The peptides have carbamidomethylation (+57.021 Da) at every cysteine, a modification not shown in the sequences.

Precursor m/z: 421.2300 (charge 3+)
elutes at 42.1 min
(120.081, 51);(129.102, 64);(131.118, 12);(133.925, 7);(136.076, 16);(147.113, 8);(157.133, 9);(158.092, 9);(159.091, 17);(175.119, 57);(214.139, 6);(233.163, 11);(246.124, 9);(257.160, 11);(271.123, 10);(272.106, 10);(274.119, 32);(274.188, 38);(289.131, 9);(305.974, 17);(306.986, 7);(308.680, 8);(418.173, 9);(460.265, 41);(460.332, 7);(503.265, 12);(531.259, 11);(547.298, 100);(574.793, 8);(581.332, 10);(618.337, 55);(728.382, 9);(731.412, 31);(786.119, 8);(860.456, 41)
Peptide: LCKELASWVR (confident, 99%)
Modifications: only the fixed ones
Molecular formula: C56H92N16O15S
Monoisotopic mass: 1260.6649 Da
Mass error: +2.6 ppm
Share of listed intensity explained: 64%
Order not shown by the fragments: none
Peak identities: 547.298 = y4, 175.119 = y1, 618.337 = y5, 860.456 = y7, 460.265 = y3, 274.188 = y2, 274.119 = b2, 731.412 = y6, 159.091 = imm(W), 503.265 = a4, 531.259 = b4, 257.160 = y2-NH3, 289.131 = internal CK, 158.092 = y1-NH3, 418.173 = internal CKE, 246.124 = a2, 574.793 = y9(2+)

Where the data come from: Biological source: Homo sapiens. Sample details: run type: fraction series; material: kidney cortex biopsy, pooled; fraction: gel slice 14. The enzyme used for digestion was trypsin. Spectra from Q Exactive HF.